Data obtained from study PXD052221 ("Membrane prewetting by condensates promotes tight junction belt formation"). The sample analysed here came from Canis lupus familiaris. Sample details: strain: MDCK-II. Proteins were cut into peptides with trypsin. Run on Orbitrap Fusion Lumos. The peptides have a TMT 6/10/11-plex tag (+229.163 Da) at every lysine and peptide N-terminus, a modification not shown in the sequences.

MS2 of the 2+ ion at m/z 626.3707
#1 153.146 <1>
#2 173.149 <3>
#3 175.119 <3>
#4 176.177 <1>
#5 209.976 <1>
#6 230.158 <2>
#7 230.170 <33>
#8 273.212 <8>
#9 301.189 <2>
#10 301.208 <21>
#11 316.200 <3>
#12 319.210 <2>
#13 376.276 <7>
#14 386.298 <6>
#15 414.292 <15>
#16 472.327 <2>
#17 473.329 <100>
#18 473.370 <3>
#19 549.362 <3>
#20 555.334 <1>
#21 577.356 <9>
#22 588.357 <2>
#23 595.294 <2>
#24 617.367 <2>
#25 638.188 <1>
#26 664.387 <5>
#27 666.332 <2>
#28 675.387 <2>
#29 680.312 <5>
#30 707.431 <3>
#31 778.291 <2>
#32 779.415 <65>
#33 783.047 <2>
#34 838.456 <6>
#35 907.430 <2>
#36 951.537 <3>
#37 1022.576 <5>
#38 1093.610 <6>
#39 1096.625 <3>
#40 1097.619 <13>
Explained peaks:
m/z 376.276: y1 +K
m/z 473.329: y2 +P
m/z 588.357: y3 +D
m/z 675.387: y4 +S
m/z 838.456: y5 +Y
m/z 951.537: y6 +L
m/z 301.208: b1 +A
m/z 414.292: b2 +L
m/z 577.356: b3 +Y
m/z 664.387: b4 +S
m/z 779.415: b5 +D
m/z 273.212: a1
m/z 386.298: a2
m/z 549.362: a3
m/z 617.367: p-18(2+)
m/z 230.170: whole tag
Match: ALYSDPK
Posterior probability: 99%
Calculated monoisotopic mass: 1250.7276 Da
Precursor error: -0.6 ppm
Share of listed intensity explained: 80%
Bond coverage: 6 of 6
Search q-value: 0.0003
Protein: Carboxypeptidase (SCPEP1, A0A8C0MW29)
Location: 398-404
Species: Canis lupus